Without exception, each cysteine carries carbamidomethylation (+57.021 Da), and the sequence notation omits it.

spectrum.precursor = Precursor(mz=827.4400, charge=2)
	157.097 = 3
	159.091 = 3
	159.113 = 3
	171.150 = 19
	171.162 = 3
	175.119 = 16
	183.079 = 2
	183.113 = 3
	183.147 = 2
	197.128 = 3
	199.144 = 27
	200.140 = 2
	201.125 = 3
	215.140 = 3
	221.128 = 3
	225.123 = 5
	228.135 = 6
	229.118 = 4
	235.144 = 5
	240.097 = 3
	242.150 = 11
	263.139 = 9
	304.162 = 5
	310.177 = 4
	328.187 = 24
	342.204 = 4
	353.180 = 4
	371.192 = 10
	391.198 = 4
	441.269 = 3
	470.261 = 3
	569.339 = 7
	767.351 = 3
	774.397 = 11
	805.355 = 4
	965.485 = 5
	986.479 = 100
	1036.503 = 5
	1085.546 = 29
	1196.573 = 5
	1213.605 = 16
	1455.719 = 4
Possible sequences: {"VVELQVPDEVLEER": "99%"}
Modifications: none
Chemical formula: C72H120N18O26
Theoretical neutral mass: 1652.8621 Da
Intensity explained: 81%
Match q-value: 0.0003
Peak identities: 175.12 [y1] | 304.16 [y2] | 774.40 [y6] | 986.48 [y8] | 1085.55 [y9] | 1213.61 [y10] | 1455.72 [y12] | 199.14 [b2] | 328.19 [b3] | 441.27 [b4] | 1196.57 [y10-NH3] | 310.18 [b3-H2O] | 171.15 [a2] | 197.13 [internal VP] | 200.14 [internal QV-CO] | 201.13 [internal VE-CO] | 228.14 [internal QV] | 229.12 [internal VE] | 242.15 [internal LQ] | 342.20 [internal VEL] | 353.18 [internal ELQ-H2O] | 371.19 [internal ELQ] | 470.26 [internal VELQ]

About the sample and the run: Sample conditions: organism: Thalassiosira pseudonana; strain: CCMP1335; material: whole cells; treatment: cobalt added (no zinc); time: log phase; medium: EDTA-buffered trace metal seawater medium. The digesting enzyme was trypsin. Run on Q Exactive.